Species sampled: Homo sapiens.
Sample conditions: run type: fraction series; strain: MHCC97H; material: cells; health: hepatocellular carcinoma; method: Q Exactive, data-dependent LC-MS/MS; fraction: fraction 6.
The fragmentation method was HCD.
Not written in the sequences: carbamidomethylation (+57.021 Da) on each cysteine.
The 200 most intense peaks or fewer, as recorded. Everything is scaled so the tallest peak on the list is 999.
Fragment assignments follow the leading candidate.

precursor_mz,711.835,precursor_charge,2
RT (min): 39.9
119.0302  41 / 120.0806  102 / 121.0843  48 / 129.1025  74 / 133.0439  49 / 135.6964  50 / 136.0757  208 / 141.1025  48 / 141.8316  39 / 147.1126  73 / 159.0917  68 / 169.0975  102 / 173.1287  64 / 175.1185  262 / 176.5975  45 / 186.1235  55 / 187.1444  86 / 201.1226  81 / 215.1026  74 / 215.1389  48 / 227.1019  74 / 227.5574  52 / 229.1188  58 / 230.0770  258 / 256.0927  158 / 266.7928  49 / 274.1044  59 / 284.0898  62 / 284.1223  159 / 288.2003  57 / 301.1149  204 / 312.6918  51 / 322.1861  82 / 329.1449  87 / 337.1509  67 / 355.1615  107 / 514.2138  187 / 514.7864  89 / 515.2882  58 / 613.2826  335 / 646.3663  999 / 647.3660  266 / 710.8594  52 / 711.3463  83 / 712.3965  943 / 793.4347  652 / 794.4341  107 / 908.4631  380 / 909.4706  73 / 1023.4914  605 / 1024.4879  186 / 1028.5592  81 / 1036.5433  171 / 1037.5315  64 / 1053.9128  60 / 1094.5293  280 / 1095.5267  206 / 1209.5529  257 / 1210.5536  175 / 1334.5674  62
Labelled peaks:
- imm(F), 120.0806
- y1, 175.1185
- b2, 215.1026
- int N(deam)N, 230.0770
- int N(deam)NA, 301.1149
- y2, 322.1861
- b3, 329.1449
- y5, 646.3663
- y5 13C, 647.3660
- y6, 793.4347
- y6 13C, 794.4341
- y7, 908.4631
- y7 13C, 909.4706
- y8, 1023.4914
- y8 13C, 1024.4879
- y9, 1094.5293
- y9 13C, 1095.5267
Suggested sequence: VN(deam)NADDFPNLFR - weak, 60%; VNN(deam)ADDFPNLFR - weak, 40%
These differ only in where the modification sits.
Protein match: Acetyl-CoA carboxylase 1 (ACACA, Q13085)
Location: 324-335
Species: Homo sapiens
Precursor neutral mass: 1421.655 Da